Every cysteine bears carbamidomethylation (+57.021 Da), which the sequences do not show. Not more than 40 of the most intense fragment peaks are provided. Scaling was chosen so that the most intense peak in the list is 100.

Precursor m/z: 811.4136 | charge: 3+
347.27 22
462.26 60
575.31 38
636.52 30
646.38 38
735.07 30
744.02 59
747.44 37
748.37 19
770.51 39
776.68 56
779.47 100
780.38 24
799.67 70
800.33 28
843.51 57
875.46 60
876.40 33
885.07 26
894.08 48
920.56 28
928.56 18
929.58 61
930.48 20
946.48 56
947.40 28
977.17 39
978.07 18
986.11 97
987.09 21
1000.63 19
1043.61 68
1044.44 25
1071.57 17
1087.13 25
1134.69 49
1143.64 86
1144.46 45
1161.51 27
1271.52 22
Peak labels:
mz,ion
347.27,y3 +SLK
462.26,y4 +D
575.31,y5 +L
646.38,y6 +A
747.44,y7 +T
875.46,y8 +Q
946.48,y9 +A
1161.51,y11 +SQ
800.33,b7
1000.63,b9 +EA
1071.57,b10 +A
1271.52,b12 +AE
636.52,b12²⁺
744.02,b14²⁺ +SQ
779.47,b15²⁺ +A
843.51,b16²⁺ +Q
894.08,b17²⁺ +T
986.11,b19²⁺ +AL
1043.61,b20²⁺ +D
1087.13,b21²⁺ +S
1143.64,b22²⁺ +L
928.56,y9-H2O
735.07,b14-H2O²⁺
770.51,b15-H2O²⁺
885.07,b17-H2O²⁺
920.56,b18-H2O²⁺
977.17,b19-H2O²⁺
1134.69,b22-H2O²⁺
929.58,b18²⁺ or b8
748.37,y7 M+1
876.40,y8 M+1
947.40,y9 M+1
Peptide call: KDNITIDEAAAESQAQTALDSLK
Confidence: 99%
Other contenders: nothing close
Molecular formula: C101H170N28O41
Theoretical neutral mass: 2431.2078 Da
Intensity explained: 83%

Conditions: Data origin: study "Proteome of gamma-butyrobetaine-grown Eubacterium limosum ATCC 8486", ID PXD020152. The material is from Eubacterium limosum. Conditions of this sample: strain: ATCC 8486; genome: CP019962.1; material: cells; treatment: gamma-butyrobetaine as growth substrate; dose: 50 mM; medium: defined anaerobic low salt medium. Proteins were proteolysed with trypsin. The spectra were recorded on Orbitrap Fusion. Fragment m/z values are accurate only to about 0.5.